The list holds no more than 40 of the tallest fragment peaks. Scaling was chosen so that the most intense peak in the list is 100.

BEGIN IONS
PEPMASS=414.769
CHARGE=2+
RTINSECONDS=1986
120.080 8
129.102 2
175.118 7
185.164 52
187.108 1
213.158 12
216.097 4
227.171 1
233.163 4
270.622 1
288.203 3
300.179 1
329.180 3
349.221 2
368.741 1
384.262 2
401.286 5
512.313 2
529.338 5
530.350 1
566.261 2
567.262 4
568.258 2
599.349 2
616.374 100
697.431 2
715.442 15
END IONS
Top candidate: LVSQLLR (prob. 0.99)
Modified residues: none | Elemental formula: C37H69N11O10 | Monoisotopic mass: 827.5229 Da | Share of listed intensity explained: 89% | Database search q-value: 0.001 | Protein's organism: Caenorhabditis elegans | Measured neutral mass: 827.523 Da | Order not shown by the fragments: none
Fragment assignments:
* 175.12 = y1
* 185.16 = a2
* 187.11 = int. VS
* 213.16 = b2
* 216.10 = int. SQ
* 288.20 = y2
* 300.18 = y5-NH3++
* 329.18 = int. SQL
* 349.22 = y6-H2O++
* 384.26 = y3-NH3
* 401.29 = y3
* 512.31 = y4-NH3
* 529.34 = y4
* 599.35 = y5-NH3
* 616.37 = y5
* 697.43 = y6-H2O
* 715.44 = y6

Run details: The sample originates from Caenorhabditis elegans. Proteins were digested with trypsin. Acquisition details: instrument Orbitrap Exploris 480, fragmentation HCD.